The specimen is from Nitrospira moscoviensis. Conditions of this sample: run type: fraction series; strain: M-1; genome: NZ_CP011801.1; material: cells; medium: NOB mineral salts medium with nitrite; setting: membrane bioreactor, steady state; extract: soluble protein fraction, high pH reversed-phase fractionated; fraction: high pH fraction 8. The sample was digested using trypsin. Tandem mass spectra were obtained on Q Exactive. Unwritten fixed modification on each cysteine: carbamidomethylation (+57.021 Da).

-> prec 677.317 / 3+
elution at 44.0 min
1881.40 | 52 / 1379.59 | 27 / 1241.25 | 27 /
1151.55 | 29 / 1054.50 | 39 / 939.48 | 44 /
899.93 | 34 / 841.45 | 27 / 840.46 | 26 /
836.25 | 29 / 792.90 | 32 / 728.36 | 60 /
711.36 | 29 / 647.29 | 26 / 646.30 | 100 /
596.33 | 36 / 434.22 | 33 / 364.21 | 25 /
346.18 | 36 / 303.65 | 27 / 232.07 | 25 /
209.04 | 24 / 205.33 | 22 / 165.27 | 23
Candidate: ACDVAVARPITDDPDMQR
Match confidence: 0.60
Runners-up: none found
Precursor neutral mass: 2028.929 Da
Assigned peaks: b2 at 232.07, y3 at 434.22, y5 at 646.30, y14²⁺ at 792.90, y16²⁺ at 899.93